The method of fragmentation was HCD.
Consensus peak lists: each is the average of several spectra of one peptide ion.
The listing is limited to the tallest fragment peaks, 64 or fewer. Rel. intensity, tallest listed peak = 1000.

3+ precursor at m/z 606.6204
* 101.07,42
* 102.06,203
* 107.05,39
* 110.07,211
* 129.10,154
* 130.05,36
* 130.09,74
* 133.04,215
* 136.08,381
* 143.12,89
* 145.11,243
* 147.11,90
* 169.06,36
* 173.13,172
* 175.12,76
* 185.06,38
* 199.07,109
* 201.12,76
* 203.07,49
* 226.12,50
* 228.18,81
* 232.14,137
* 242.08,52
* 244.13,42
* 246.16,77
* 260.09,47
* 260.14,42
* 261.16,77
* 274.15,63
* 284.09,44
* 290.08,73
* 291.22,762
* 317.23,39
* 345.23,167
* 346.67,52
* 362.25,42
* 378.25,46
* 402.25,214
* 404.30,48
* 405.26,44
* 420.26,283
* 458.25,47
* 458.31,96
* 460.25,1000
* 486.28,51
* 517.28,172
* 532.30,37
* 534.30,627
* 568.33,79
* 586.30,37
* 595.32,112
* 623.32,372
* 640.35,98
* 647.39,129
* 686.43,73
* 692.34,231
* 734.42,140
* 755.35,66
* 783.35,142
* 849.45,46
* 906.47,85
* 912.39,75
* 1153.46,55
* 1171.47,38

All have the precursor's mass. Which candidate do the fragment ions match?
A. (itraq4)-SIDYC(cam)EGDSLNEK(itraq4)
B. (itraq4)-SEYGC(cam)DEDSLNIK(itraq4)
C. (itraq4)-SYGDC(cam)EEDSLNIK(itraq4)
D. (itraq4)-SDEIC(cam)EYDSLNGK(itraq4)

(itraq4)-SIDYC(cam)EGDSLNEK(itraq4), listed as A. In terms of matched b and y ions, the counts are 14 for A, 3 for B, 3 for C and 2 for D.

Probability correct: 99%
Explained peaks: b3 (460.25); y1 (291.22); y3 (534.30); Imm-Y (136.08); b4 (623.32); y2 (420.26); whole tag (145.11); Imm-C(cam) (133.04); y2-H2O (402.25); Imm-E (102.06); internal SL-CO (173.13); y3-NH3 (517.28); b2 (345.23); b5 (783.35); y5 (734.42); b1 (232.14); y4 (647.39); a4 (595.32); y7 (906.47); internal SL (201.12); b6 (912.39); internal C(cam)E (290.08); a5 (755.35); b9-H2O (1153.46); internal GDS-H2O (242.08); internal DS (203.07); internal GDS (260.09); y6 (849.45); a2 (317.23); b9 (1171.47); internal DS-H2O (185.06)